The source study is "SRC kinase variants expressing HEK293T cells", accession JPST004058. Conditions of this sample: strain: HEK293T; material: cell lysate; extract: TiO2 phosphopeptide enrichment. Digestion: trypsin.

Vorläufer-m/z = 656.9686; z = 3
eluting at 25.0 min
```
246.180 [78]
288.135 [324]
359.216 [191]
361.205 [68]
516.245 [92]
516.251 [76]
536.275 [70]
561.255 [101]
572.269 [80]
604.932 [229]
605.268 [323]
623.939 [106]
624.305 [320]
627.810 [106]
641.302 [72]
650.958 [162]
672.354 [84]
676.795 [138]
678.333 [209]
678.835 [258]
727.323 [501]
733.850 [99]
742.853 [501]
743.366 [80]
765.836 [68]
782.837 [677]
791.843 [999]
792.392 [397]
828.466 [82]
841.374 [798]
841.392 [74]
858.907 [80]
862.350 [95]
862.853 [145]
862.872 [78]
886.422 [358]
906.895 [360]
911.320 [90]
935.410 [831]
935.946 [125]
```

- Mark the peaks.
  246.180 (y(2)), 361.205 (y(3)), 672.354 (y(6)), 828.466 (y(7)), 536.275 (y(9)++), 676.795 (y(11)++), 727.323 (y(12)++), 791.843 (y(13)++), 841.374 (y(14)++), 561.255 (y(14)+++), 906.895 (y(15)++), 604.932 (y(15)+++), 935.410 (y(16)++), 623.939 (y(16)+++), 288.135 (b(3)), 516.251 (b(5)), 862.350 (b(15)++), 627.810 (y(11)-H3PO4++), 678.333 (y(12)-H3PO4++), 742.853 (y(13)-H3PO4++), 782.837 (y(13)-H2O++), 792.392 (y(14)-H3PO4++), 886.422 (y(16)-H3PO4++), 624.305 (p-H3PO4+++), 650.958 (p-H2O+++), 605.268 (y(15)+++ M+1), 678.835 (y(12)-H3PO4++ M+1), 862.853 (b(15)++ M+1)

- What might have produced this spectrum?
  VGMVETNS[+79.9663]QDRPVDDVK, probability 90%